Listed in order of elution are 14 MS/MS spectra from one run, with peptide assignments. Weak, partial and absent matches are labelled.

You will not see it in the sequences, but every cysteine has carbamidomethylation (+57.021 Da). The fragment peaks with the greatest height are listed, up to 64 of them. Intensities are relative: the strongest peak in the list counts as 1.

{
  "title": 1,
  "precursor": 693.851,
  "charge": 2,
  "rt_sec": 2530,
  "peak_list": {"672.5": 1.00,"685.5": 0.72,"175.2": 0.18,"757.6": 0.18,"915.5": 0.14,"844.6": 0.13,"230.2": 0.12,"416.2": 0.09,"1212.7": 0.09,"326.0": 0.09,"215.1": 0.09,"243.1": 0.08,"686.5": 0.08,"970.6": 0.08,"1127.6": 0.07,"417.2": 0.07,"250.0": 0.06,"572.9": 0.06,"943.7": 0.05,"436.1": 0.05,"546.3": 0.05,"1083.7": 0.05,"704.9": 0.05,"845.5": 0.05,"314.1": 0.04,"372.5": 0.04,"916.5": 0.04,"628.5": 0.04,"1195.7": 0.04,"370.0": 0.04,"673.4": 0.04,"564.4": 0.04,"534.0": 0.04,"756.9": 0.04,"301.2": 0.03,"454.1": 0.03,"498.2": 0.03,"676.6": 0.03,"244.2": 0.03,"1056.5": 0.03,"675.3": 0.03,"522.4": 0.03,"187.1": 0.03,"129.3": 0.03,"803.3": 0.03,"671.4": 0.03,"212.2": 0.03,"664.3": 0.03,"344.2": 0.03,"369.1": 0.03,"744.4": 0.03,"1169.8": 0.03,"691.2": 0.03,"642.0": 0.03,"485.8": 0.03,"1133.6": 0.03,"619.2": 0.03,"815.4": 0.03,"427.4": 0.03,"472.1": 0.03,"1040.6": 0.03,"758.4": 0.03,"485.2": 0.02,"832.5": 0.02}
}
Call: (+43.01)-AQAIEREEIER
Probability correct: 0.85
Runners-up: something unlisted (0.15)
Mods: carbamylation on the N-terminus
Molecular formula: C56H95N19O22
Monoisotopic mass: 1385.6899 Da
Intensity explained: 21%
Cleavages seen: 9 of 10
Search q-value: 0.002
Taxon: Methylorubrum extorquens
Observed mass: 1385.687 Da
Stretches of unproven order: A1-Q2
What each peak is: [(175.2, "y1"), (546.3, "y4"), (675.3, "y5"), (416.2, "y6++"), (572.9, "y9++"), (243.1, "b2"), (314.1, "b3"), (427.4, "b4"), (970.6, "b8"), (1083.7, "b9"), (1212.7, "b10"), (1056.5, "y8-NH3"), (1127.6, "y9-NH3"), (1195.7, "b10-NH3"), (215.1, "a2")]

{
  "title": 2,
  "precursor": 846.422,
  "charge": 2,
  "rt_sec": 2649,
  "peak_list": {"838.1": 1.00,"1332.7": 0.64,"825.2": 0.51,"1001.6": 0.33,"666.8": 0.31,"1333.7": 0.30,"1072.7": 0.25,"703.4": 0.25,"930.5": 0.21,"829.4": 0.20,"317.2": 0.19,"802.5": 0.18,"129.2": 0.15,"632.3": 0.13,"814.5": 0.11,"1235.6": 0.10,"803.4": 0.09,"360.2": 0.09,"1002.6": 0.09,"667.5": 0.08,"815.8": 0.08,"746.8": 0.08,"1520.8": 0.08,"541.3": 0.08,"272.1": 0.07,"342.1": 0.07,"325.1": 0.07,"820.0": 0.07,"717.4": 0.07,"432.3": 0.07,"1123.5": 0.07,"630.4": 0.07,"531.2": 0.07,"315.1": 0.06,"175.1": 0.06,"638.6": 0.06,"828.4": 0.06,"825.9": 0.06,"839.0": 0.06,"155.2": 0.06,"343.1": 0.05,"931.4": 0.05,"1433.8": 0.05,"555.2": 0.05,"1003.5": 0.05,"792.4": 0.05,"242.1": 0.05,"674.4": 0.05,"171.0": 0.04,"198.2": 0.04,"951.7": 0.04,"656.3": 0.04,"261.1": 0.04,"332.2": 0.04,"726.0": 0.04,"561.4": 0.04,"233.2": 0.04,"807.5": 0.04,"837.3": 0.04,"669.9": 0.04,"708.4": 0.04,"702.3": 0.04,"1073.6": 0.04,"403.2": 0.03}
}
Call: (+43.01)-KSTPYAAQVAAEDAAR
Probability correct: 0.80
Runners-up: K(+43.01)STPYAAQVAAEDAAR (0.10)
Too few site-determining ions to place the modification firmly.
Taxon: Methylorubrum extorquens
Observed mass: 1690.829 Da
What each peak is (first sequence): [(175.1, "y1"), (317.2, "y3"), (432.3, "y4"), (561.4, "y5"), (632.3, "y6"), (703.4, "y7"), (802.5, "y8"), (930.5, "y9"), (1001.6, "y10"), (1072.7, "y11"), (1235.6, "y12"), (1332.7, "y13"), (666.8, "y13++"), (1433.8, "y14"), (717.4, "y14++"), (1520.8, "y15"), (360.2, "b3"), (708.4, "y14-H2O++"), (242.1, "b2-NH3"), (342.1, "b3-H2O"), (674.4, "b6-NH3"), (332.2, "a3"), (803.4, "y8 iso1"), (931.4, "y9 iso1"), (1002.6, "y10 iso1"), (1073.6, "y11 iso1"), (1333.7, "y13 iso1")]

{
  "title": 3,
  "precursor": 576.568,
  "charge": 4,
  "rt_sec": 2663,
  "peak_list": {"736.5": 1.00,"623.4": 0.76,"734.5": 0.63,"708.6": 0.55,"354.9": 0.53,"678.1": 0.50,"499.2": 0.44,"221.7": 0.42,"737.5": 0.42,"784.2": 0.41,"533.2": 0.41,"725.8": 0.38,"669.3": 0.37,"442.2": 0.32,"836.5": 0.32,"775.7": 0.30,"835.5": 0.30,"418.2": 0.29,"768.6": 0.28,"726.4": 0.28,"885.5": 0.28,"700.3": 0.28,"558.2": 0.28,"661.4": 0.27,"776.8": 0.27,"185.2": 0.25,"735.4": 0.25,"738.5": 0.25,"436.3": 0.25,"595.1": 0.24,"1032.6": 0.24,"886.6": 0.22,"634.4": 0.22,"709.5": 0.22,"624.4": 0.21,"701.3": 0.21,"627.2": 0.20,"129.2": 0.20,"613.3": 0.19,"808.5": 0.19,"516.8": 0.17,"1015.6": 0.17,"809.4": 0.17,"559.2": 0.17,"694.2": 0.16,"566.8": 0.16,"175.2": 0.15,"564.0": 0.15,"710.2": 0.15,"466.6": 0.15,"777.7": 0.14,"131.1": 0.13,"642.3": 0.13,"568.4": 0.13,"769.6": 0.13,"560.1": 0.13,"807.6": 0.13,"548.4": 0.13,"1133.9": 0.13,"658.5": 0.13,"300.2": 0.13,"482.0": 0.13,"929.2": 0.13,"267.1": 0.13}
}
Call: VVRPGGGIVLANHFGQSNGPVAR at M+1
Probability correct: 0.85
Runners-up: something unlisted (0.15)
Mods: none
Molecular formula: C101H164N34O28
Monoisotopic mass: 2301.2454 Da
Intensity explained: 43%
Cleavages seen: 12 of 22
Taxon: Methylorubrum extorquens
Observed mass: 2302.243 Da (M+1 peak)
Stretches of unproven order: V1-G7, N12-H13, G15-Q16, P20-A22
What each peak is: [(175.2, "y1"), (442.2, "y4"), (221.7, "y4++"), (499.2, "y5"), (613.3, "y6"), (700.3, "y7"), (885.5, "y9"), (1032.6, "y10"), (516.8, "y10++"), (642.3, "y12++"), (678.1, "y13++"), (734.5, "y14++"), (784.2, "y15++"), (623.4, "b7"), (736.5, "b8"), (835.5, "b9"), (710.2, "b22+++"), (836.5, "b17-H2O++"), (624.4, "b7 iso1"), (737.5, "b8 iso1")]

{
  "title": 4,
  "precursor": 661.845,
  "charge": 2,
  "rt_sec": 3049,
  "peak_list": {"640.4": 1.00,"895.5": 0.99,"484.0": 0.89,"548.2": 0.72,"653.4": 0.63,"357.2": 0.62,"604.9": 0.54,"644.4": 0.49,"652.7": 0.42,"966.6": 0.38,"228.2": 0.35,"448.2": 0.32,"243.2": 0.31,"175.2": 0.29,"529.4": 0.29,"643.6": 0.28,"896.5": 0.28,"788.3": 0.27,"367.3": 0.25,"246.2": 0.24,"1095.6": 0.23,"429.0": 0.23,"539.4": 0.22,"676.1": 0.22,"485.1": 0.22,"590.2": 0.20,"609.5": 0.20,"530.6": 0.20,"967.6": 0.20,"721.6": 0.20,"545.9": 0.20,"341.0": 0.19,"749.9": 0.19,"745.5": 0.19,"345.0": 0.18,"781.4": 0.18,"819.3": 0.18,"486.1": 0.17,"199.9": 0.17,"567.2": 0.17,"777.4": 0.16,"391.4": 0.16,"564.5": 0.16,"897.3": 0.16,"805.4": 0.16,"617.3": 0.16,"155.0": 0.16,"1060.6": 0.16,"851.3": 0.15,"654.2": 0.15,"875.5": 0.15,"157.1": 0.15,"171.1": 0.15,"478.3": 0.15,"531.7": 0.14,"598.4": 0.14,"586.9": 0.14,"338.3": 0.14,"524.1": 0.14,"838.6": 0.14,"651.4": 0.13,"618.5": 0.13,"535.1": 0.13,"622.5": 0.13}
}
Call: (+43.01)-ALEAGGHDLAVAR
Probability correct: 0.85
Runners-up: something unlisted (0.15)
Mods: carbamylation on the N-terminus
Molecular formula: C55H91N19O19
Monoisotopic mass: 1321.6739 Da
Intensity explained: 48%
Cleavages seen: 9 of 12
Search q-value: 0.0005
Taxon: Methylorubrum extorquens
Observed mass: 1321.675 Da
Stretches of unproven order: L9-V11
What each peak is: [(175.2, "y1"), (246.2, "y2"), (529.4, "y5"), (644.4, "y6"), (781.4, "y7"), (391.4, "y7++"), (895.5, "y9"), (448.2, "y9++"), (966.6, "y10"), (484.0, "y10++"), (1095.6, "y11"), (548.2, "y11++"), (604.9, "y12++"), (228.2, "b2"), (357.2, "b3"), (157.1, "y1-H2O"), (651.4, "a7"), (539.4, "b11++ or y11-H2O++"), (652.7, "prec-H2O++"), (896.5, "y9 iso1"), (967.6, "y10 iso1")]

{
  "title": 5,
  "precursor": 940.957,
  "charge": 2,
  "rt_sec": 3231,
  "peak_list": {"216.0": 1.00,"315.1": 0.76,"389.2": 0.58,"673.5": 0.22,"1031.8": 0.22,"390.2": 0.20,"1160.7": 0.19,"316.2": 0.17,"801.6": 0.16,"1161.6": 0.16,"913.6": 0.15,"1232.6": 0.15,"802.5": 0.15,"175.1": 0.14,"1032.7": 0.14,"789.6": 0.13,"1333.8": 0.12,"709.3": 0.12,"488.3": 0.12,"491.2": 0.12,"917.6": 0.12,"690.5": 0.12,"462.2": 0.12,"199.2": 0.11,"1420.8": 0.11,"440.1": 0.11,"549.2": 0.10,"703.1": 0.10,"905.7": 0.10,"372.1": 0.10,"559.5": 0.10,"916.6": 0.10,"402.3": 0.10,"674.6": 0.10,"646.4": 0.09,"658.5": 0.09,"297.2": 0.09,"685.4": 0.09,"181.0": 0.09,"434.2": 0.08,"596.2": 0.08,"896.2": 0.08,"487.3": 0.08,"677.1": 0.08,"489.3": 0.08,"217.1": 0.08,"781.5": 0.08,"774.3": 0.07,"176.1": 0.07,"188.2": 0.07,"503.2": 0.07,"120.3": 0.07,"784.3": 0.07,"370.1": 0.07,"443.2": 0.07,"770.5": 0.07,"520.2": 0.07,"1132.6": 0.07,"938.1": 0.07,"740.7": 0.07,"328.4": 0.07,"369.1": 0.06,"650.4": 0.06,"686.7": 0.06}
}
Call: SQVFSTAEDN(+0.98)QNAVTIR
Probability correct: 0.60
Runners-up: SQVFSTAEDNQ(+0.98)NAVTIR (0.25); SQVFSTAEDNQN(+0.98)AVTIR (0.10)
Too few site-determining ions to place the modification firmly.
Taxon: Methylorubrum extorquens
Observed mass: 1879.899 Da
What each peak is (first sequence): [(175.1, "y1"), (389.2, "y3"), (488.3, "y4"), (559.5, "y5"), (673.5, "y6"), (801.6, "y7"), (916.6, "y8"), (1160.7, "y10"), (216.0, "b2"), (315.1, "b3"), (462.2, "b4"), (549.2, "b5"), (650.4, "b6"), (372.1, "y3-NH3"), (199.2, "b2-NH3"), (297.2, "b3-H2O"), (703.1, "b7-H2O"), (188.2, "a2"), (434.2, "a4"), (120.3, "F immonium"), (390.2, "y3 iso1"), (674.6, "y6 iso1"), (1161.6, "y10 iso1")]

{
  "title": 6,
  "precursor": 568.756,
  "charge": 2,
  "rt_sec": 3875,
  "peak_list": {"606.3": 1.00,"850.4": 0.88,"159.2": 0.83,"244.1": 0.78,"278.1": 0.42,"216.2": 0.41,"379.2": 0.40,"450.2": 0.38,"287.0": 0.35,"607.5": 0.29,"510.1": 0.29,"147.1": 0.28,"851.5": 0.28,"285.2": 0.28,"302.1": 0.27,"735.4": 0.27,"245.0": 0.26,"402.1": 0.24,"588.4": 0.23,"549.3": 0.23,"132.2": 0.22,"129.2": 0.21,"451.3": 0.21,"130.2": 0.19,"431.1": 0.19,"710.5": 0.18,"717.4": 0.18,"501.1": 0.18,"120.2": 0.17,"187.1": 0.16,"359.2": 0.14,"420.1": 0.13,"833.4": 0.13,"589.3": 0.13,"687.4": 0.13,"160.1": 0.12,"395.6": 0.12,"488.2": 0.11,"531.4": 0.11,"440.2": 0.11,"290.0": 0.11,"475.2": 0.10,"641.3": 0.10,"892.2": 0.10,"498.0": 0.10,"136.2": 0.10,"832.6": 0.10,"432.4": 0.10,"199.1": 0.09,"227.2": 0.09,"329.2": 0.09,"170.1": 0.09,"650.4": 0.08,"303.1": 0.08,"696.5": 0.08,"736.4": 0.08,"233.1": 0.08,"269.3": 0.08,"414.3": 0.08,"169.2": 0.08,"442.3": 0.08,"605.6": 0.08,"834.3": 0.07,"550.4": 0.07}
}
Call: (+43.01)-GWDEGVATMK
Probability correct: 0.85
Runners-up: something unlisted (0.15)
Mods: carbamylation on the N-terminus
Molecular formula: C48H73N13O17S
Monoisotopic mass: 1135.4968 Da
Intensity explained: 48%
Cleavages seen: 8 of 9
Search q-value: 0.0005
Taxon: Methylorubrum extorquens
Observed mass: 1135.497 Da
Stretches of unproven order: G1-W2
What each peak is: [(147.1, "y1"), (278.1, "y2"), (379.2, "y3"), (450.2, "y4"), (549.3, "y5"), (606.3, "y6"), (735.4, "y7"), (850.4, "y8"), (287.0, "b2"), (402.1, "b3"), (687.4, "b6"), (717.4, "y7-H2O"), (833.4, "y8-NH3"), (159.2, "W immonium"), (550.4, "y5 iso1"), (607.5, "y6 iso1"), (736.4, "y7 iso1"), (834.3, "y8-NH3 iso1"), (851.5, "y8 iso1")]

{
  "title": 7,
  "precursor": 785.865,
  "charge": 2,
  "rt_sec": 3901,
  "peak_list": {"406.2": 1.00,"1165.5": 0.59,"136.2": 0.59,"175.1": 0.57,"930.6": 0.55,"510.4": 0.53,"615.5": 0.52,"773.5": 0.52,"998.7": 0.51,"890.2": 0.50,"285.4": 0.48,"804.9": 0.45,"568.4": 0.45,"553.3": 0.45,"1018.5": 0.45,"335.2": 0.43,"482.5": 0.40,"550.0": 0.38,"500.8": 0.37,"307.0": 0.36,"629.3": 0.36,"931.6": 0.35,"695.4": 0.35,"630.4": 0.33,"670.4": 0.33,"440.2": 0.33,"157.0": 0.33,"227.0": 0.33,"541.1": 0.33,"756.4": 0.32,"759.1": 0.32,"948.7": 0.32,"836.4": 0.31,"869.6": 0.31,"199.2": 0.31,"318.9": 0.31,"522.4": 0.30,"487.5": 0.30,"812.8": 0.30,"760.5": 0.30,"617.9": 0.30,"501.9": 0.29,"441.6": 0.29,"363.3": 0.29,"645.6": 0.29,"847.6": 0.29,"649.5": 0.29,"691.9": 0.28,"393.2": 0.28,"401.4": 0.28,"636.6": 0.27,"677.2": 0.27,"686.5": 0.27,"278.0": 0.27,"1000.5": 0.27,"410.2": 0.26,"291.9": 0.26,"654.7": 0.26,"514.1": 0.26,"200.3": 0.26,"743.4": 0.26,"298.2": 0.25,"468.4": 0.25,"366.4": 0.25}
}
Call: (+43.01)-GAYAFSGTGQDQLGR
Probability correct: 0.40
Runners-up: something unlisted (0.60)
Observed mass: 1569.715 Da
What each peak is: [(175.1, "y1"), (773.5, "y7"), (1018.5, "y10"), (1165.5, "y11"), (335.2, "b3"), (406.2, "b4"), (553.3, "b5"), (1000.5, "y10-H2O"), (136.2, "Y immonium")]

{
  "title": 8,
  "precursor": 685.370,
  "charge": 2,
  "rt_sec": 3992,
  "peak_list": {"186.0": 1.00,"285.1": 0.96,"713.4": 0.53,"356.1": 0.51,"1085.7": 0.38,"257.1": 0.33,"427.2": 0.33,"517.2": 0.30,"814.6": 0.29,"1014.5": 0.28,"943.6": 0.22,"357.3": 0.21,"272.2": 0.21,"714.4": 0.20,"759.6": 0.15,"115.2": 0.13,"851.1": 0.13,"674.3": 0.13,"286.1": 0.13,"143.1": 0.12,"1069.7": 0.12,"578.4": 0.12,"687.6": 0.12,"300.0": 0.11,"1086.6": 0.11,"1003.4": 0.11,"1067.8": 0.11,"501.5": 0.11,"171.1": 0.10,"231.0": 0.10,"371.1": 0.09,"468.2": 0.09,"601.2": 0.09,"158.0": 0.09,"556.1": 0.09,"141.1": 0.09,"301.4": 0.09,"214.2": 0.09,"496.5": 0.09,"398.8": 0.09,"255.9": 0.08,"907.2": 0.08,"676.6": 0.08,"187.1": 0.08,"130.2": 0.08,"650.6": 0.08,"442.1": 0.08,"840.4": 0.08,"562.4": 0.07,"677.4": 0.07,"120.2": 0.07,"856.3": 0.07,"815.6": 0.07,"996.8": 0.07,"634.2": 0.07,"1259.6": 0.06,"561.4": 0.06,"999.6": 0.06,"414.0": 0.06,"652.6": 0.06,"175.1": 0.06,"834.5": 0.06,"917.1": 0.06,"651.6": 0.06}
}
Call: (+43.01)-AAVAAETPVGLEAK
Probability correct: 0.90
Mods: carbamylation on the N-terminus
Molecular formula: C59H100N16O21
Monoisotopic mass: 1368.7249 Da
Intensity explained: 59%
Cleavages seen: 8 of 13
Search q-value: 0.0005
Taxon: Methylorubrum extorquens
Observed mass: 1368.725 Da
Stretches of unproven order: P8-V9, G10-K14
What each peak is: [(517.2, "y5"), (713.4, "y7"), (814.6, "y8"), (943.6, "y9"), (1014.5, "y10"), (1085.7, "y11"), (115.2, "b1"), (186.0, "b2"), (285.1, "b3"), (356.1, "b4"), (427.2, "b5"), (556.1, "b6"), (130.2, "y1-NH3"), (158.0, "a2"), (257.1, "a3"), (676.6, "prec-H2O++"), (714.4, "y7 iso1"), (815.6, "y8 iso1"), (1086.6, "y11 iso1")]

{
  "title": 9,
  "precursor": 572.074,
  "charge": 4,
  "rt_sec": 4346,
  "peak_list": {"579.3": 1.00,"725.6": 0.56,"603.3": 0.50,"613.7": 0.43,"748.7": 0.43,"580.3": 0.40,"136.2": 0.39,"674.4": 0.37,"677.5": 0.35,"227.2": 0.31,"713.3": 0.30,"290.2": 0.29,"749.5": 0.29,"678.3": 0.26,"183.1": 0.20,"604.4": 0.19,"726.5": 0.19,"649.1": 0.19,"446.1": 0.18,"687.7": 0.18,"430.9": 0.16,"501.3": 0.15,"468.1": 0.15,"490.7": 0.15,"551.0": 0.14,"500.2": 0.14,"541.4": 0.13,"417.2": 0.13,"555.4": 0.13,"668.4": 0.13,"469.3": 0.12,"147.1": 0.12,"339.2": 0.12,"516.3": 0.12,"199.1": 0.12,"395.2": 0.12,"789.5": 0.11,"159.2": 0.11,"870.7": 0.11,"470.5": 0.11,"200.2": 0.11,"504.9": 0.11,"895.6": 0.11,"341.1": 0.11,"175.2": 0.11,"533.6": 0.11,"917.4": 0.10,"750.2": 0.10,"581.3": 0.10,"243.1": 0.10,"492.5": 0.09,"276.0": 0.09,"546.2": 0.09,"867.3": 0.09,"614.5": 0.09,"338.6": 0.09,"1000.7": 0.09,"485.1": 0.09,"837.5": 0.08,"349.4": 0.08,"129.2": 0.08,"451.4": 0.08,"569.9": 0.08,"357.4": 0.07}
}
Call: RFFQPLAAGAPEPFRELPIK at M+1
Probability correct: 0.99
Mods: none
Molecular formula: C109H166N28O26
Monoisotopic mass: 2283.2528 Da
Intensity explained: 35%
Cleavages seen: 9 of 19
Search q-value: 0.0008
Observed mass: 2284.267 Da (M+1 peak)
Stretches of unproven order: R1-F3, P5-L6, P11-L17, P18-I19
What each peak is: [(147.1, "y1"), (357.4, "y3"), (613.7, "y10++"), (649.1, "y11++"), (677.5, "y12++"), (748.7, "y14++"), (917.4, "y17++"), (451.4, "b3"), (579.3, "b4"), (290.2, "b4++"), (789.5, "b6"), (395.2, "b6++"), (430.9, "b7++"), (243.1, "y2-NH3"), (569.9, "b11-H2O++"), (129.2, "a1 or y1-H2O"), (580.3, "b4 iso1")]

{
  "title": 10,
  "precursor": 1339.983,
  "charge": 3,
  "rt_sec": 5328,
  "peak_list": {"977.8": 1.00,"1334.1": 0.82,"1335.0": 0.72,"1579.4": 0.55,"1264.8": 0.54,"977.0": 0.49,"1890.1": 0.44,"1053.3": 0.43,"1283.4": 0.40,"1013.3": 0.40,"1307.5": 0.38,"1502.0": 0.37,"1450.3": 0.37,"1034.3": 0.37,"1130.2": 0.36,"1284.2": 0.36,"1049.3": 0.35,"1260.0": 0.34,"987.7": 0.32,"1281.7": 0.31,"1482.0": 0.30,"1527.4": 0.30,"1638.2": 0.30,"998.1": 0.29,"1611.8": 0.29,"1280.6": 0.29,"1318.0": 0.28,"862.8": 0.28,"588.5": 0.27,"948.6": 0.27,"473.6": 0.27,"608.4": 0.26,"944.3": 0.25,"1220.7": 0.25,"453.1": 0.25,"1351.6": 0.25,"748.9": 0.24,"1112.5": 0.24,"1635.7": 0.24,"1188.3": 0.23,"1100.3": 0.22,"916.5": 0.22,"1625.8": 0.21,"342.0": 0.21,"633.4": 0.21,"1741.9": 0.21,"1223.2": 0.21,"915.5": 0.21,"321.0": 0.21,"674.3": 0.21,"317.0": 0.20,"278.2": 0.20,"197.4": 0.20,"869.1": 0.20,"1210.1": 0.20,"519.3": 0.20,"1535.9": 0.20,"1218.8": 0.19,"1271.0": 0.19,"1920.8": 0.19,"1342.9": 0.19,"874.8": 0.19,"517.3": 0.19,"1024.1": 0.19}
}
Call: VAANYGGNDEAANAFKAETGIPVFKFDVGDLASCEAGIK at M+1
Probability correct: 0.60
Runners-up: something unlisted (0.40)
Observed mass: 4016.927 Da (M+1 peak)
What each peak is: [(317.0, "y3"), (517.3, "y5"), (948.6, "y9"), (1482.0, "y14"), (1112.5, "y21++"), (1635.7, "y31++"), (1283.4, "y37+++"), (519.3, "b5"), (633.4, "b7"), (1741.9, "b34-H2O++"), (1024.1, "b21-H2O++ or b30+++")]

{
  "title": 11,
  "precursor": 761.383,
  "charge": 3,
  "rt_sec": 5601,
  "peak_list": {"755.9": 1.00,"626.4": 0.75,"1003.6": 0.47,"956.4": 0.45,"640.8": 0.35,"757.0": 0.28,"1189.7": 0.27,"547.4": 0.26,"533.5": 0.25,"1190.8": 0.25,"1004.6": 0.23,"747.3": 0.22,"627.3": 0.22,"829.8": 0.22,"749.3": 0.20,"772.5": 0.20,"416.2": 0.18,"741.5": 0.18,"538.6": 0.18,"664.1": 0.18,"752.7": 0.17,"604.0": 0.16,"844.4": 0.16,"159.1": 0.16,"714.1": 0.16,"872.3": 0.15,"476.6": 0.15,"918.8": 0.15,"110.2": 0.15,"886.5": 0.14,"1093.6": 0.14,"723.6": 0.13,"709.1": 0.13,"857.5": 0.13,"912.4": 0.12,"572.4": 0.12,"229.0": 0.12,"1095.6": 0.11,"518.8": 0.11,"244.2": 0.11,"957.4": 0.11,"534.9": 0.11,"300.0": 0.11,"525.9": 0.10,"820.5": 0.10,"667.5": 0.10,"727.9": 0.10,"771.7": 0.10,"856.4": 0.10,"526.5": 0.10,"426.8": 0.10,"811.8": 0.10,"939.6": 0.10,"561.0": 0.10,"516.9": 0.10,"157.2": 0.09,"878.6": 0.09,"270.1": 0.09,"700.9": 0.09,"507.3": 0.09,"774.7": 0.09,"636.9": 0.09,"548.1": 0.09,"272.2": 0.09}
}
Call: no reliable match
Observed mass: 2281.127 Da

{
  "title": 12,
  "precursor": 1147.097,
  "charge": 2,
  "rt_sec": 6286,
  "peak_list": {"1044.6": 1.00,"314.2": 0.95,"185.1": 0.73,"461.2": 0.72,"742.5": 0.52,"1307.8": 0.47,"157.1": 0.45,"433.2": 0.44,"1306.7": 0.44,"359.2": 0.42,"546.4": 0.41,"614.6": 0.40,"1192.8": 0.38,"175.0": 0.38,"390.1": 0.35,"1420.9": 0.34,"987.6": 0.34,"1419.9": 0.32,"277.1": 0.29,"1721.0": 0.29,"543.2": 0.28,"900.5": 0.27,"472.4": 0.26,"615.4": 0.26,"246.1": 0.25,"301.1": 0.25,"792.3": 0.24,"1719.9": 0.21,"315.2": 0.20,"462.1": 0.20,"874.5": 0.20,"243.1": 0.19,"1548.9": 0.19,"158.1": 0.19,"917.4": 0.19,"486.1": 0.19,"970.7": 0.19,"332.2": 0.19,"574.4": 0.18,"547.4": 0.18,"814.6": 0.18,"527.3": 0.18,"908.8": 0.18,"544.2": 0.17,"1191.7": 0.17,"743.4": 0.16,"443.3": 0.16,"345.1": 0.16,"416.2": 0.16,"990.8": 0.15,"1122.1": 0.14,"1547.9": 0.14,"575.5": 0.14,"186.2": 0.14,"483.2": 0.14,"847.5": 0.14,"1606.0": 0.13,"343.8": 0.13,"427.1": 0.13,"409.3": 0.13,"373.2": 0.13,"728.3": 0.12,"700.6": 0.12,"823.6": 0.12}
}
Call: ALEFLN(+0.98)GGAIDFGSSAGAAALLAR
Probability correct: 0.70
Runners-up: something unlisted (0.30)
Observed mass: 2292.179 Da
What each peak is: [(175.0, "y1"), (246.1, "y2"), (359.2, "y3"), (472.4, "y4"), (543.2, "y5"), (614.6, "y6"), (742.5, "y8"), (900.5, "y10"), (1044.6, "y12"), (1191.7, "y13"), (1306.7, "y14"), (1419.9, "y15"), (1547.9, "y17"), (1719.9, "y19"), (917.4, "y20++"), (990.8, "y21++"), (185.1, "b2"), (314.2, "b3"), (461.2, "b4"), (574.4, "b5"), (874.5, "b9"), (443.3, "b4-H2O"), (728.3, "b7-H2O"), (157.1, "a2"), (433.2, "a4"), (546.4, "a5"), (987.6, "y11 or b10"), (462.1, "b4 iso1"), (743.4, "y8 iso1"), (1420.9, "y15 iso1")]

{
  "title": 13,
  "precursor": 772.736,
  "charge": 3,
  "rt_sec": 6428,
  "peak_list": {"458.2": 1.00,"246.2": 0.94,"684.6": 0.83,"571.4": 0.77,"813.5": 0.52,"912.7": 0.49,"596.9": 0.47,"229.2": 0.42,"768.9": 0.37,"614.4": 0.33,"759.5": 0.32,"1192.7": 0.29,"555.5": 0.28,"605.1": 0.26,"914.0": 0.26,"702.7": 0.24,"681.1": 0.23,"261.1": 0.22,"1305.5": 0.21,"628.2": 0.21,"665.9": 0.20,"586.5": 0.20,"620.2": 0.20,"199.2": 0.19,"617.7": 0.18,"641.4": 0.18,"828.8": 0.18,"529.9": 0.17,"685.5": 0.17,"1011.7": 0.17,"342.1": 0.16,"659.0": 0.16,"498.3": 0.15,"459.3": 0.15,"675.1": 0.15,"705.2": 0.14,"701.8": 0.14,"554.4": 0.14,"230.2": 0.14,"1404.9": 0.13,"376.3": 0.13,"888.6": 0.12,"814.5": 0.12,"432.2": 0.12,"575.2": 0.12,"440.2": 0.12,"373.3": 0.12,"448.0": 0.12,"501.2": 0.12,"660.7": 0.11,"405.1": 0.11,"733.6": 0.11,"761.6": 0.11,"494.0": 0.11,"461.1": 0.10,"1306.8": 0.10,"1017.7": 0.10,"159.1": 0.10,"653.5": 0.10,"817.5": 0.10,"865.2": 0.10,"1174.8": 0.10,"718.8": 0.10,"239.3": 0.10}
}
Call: (+43.01)-AKEELMQFDGLVVEILPDAR
Probability correct: 0.25
Runners-up: AK(+43.01)EELMQFDGLVVEILPDAR (0.05); something unlisted (0.70)
Too few site-determining ions to place the modification firmly.
Observed mass: 2315.186 Da
What each peak is (first sequence): [(246.2, "y2"), (458.2, "y4"), (571.4, "y5"), (684.6, "y6"), (813.5, "y7"), (912.7, "y8"), (1011.7, "y9"), (501.2, "b4"), (614.4, "b5"), (373.3, "b6++"), (1192.7, "b10"), (596.9, "b10++"), (1305.5, "b11"), (653.5, "b11++"), (1404.9, "b12"), (440.2, "y4-H2O"), (459.3, "y4 iso1"), (685.5, "y6 iso1"), (814.5, "y7 iso1")]

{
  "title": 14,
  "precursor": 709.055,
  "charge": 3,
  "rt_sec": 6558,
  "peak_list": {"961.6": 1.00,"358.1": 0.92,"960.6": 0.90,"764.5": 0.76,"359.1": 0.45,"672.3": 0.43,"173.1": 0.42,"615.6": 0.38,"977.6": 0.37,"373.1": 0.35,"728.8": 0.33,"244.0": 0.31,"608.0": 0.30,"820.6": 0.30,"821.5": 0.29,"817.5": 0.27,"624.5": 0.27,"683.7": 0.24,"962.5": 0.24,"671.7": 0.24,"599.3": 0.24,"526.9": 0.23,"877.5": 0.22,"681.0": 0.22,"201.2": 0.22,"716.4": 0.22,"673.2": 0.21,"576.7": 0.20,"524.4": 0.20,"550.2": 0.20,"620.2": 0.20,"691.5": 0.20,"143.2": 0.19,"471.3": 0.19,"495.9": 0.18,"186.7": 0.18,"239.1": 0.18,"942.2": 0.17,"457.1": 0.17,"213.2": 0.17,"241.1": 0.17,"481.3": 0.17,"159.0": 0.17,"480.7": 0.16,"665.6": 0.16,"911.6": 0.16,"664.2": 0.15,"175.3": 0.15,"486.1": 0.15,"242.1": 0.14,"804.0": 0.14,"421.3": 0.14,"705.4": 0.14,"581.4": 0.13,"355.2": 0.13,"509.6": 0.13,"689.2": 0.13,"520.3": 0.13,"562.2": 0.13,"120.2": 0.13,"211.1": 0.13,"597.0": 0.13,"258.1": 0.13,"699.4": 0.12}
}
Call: (+43.01)-EAELLALLMQEVNRPISR
Probability correct: 0.85
Runners-up: something unlisted (0.15)
Mods: carbamylation on the N-terminus
Molecular formula: C91H157N27O29S
Monoisotopic mass: 2124.1361 Da
Intensity explained: 20%
Cleavages seen: 10 of 17
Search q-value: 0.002
Observed mass: 2124.143 Da
Stretches of unproven order: Q10-S17
What each peak is: [(175.3, "y1"), (550.2, "y9++"), (615.6, "y10++"), (672.3, "y11++"), (728.8, "y12++"), (820.6, "y14++"), (173.1, "b1"), (244.0, "b2"), (373.1, "b3"), (599.3, "b5"), (355.2, "b3-H2O")]

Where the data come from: Sampled organism(s): Methylorubrum extorquens PA1. Digest: trypsin. Acquired on Orbitrap Fusion with HCD. Fragment m/z values are accurate only to about 0.5.